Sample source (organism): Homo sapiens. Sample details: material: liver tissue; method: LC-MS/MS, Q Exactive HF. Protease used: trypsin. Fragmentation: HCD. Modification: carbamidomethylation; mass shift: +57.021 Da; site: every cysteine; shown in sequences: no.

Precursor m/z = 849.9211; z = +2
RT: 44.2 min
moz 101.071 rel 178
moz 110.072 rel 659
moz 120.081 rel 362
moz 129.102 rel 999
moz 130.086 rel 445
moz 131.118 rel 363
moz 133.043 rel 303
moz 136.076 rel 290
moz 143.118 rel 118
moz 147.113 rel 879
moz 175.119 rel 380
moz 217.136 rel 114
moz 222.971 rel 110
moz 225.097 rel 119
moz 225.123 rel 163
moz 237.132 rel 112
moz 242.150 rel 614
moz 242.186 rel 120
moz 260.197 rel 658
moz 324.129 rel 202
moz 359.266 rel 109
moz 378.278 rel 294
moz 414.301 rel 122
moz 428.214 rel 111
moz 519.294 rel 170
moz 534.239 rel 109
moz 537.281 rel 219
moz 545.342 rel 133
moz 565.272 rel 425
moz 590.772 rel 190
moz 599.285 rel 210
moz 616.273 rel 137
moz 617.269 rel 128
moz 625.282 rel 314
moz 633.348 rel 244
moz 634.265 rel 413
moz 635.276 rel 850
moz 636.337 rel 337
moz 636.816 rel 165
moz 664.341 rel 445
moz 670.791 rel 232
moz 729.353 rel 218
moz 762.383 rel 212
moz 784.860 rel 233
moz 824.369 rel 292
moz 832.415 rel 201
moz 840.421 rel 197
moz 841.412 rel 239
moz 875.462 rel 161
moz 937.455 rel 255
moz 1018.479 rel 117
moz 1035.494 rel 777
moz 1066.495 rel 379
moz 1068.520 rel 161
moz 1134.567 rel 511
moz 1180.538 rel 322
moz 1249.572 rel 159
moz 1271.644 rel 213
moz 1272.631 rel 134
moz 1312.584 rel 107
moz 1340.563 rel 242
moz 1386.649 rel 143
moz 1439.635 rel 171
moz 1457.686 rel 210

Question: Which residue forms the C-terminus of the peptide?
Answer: Residue: lysine (K).

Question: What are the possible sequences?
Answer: LQADHVCLENCVLK (prob. 0.99)

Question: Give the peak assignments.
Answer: 147.113 (y1); 260.197 (y2); 359.266 (y3); 519.294 (y4); 762.383 (y6); 875.462 (y7); 1035.494 (y8); 1134.567 (y9); 1386.649 (y11); 1457.686 (y12); 729.353 (y12++); 242.150 (b2); 428.214 (b4); 565.272 (b5); 664.341 (b6); 824.369 (b7); 937.455 (b8); 1066.495 (b9); 1180.538 (b10); 590.772 (b10++); 1340.563 (b11); 670.791 (b11++); 1439.635 (b12); 129.102 (y1-H2O); 130.086 (y1-NH3); 242.186 (y2-H2O); 1018.479 (y8-NH3); 784.860 (y13-NH3++); 225.123 (b2-NH3); 537.281 (a5); 1312.584 (a11); 841.412 (parent-NH3++); 237.132 (internal-HV); 324.129 (internal-ADH); 101.071 (imm Q); 110.072 (imm H); 133.043 (imm C(cam))

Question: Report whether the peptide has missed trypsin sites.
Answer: None were missed.

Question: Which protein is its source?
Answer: Protein phosphatase 1 regulatory subunit 3B (PPP1R3B, Q86XI6), residues 128 to 141.